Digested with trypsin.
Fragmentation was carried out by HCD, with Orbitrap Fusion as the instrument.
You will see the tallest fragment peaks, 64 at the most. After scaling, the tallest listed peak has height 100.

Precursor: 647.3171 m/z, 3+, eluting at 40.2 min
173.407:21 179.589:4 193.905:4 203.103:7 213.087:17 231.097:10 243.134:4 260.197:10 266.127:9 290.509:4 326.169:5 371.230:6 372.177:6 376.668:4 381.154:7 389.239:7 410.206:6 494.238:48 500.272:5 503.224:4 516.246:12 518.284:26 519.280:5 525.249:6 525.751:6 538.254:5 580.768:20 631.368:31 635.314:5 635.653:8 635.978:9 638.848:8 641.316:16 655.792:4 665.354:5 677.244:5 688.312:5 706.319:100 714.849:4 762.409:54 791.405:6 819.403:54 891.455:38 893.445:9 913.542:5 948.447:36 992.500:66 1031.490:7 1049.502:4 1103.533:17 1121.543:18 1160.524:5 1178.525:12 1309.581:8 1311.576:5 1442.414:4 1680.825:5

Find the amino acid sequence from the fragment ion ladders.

For precursor m/z 647.3171 and charge 3+: neutral mass 1938.929 Da.

y ions in order from the C-terminus, measured from water plus a proton (19.018):
y2 260.197: +241.179 = a gap, perhaps K + L/I
y3 389.239: +129.042 = E
y4 518.284: +129.045 = E
y5 631.368: +113.084 = L/I
y6 762.409: +131.041 = M
y7 891.455: +129.046 = E
y8 992.500: +101.045 = T
y9 1121.543: +129.043 = E
From the final y ion to the full peptide (MH+): 818.39 = residues left unassigned

Here is the b series, read from the N-terminus and starting from a proton (1.007):
b2 266.127: +265.120 = a gap, perhaps H + Q
b3 381.154: +115.027 = D
b4 494.238: +113.084 = L/I
b6 706.319: +212.081 = a gap, perhaps D + P
b7 819.403: +113.084 = L/I
b8 948.447: +129.044 = E
b9 1049.502: +101.055 = T
b11 1309.581: +260.079 = a gap, perhaps E + M

Sequence with mass gaps: [265.120 Da]DL[212.081 Da]LETEMLEE[241.179 Da]. Read L as L or I.

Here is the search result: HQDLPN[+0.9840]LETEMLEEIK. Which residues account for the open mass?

Gap 265.120 -> HQ (265.117)
Gap 212.081 -> PN[+0.9840] (212.080)
Gap 241.179 -> IK (241.179)
The whole peptide comes to 1938.924 Da, against 1938.929 measured.

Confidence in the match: 0.95
Peak labels:
| m/z | ion |
|---|---|
| 203.10 | internal ET-28 |
| 213.09 | internal PN[+0.9840] |
| 231.10 | internal ET |
| 243.13 | internal LE |
| 260.20 | y2 |
| 266.13 | b2 |
| 326.17 | internal DLP |
| 371.23 | y3-18 |
| 372.18 | internal LEE |
| 381.15 | b3 |
| 389.24 | y3 |
| 410.21 | b7(2+) |
| 494.24 | b4 |
| 500.27 | y4-18 |
| 516.25 | b9-18(2+) |
| 518.28 | y4 |
| 525.25 | b9(2+) |
| 525.75 | b9(2+)+i |
| 580.77 | b10-18(2+) |
| 631.37 | y5 |
| 641.32 | precursor-18(3+) |
| 688.31 | b6-18 |
| 706.32 | b6 |
| 714.85 | y12-18(2+) |
| 762.41 | y6 |
| 791.41 | a7 |
| 819.40 | b7 |
| 891.46 | y7 |
| 948.45 | b8 |
| 992.50 | y8 |
| 1031.49 | b9-18 |
| 1049.50 | b9 |
| 1103.53 | y9-18 |
| 1121.54 | y9 |
| 1160.52 | b10-18 |
| 1309.58 | b11 |